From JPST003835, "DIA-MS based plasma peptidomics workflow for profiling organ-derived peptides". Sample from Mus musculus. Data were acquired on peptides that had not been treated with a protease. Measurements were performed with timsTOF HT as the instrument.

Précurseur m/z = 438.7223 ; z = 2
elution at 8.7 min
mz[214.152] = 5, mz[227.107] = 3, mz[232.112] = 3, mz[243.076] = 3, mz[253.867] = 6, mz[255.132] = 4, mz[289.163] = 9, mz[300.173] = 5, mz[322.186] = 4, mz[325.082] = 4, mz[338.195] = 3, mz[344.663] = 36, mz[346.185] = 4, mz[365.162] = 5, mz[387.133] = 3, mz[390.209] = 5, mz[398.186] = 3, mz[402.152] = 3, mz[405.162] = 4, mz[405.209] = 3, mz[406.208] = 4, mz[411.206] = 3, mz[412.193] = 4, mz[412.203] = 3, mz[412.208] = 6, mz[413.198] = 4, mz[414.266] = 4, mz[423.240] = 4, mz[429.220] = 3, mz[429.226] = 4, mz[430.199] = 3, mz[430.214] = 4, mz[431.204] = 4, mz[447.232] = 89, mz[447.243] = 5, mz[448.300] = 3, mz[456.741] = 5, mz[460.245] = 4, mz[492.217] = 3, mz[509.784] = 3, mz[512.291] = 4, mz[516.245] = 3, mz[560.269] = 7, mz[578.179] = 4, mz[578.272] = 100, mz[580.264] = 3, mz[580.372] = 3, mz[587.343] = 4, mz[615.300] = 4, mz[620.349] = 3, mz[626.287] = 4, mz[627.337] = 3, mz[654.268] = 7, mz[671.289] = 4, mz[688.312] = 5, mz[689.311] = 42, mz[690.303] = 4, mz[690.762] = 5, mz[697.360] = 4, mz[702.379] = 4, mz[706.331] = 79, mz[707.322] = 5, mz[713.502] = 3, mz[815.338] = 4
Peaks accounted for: 289.16 is y2 +NR; 390.21 is y3 +T; 447.23 is y4 +G; 578.27 is y5 +M; 706.33 is y6 +Q; 430.21 is b4; 429.22 is y4-H2O; 689.31 is y6-NH3; 344.66 is y6-H2O++; 412.20 is b4-H2O
Proposed peptides:
#1 GLQMGTNR, probability 0.99
Formula: C34H61N13O12S | Error: +2.0 ppm | Matched intensity: 64% | Backbone bonds with an ion: 5 of 7 | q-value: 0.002 | Protein match: Transgelin-2 (Tagln2, Q9WVA4) | Measured neutral mass: 875.430 Da | Stretches of unproven order: G1-L2, N7-R8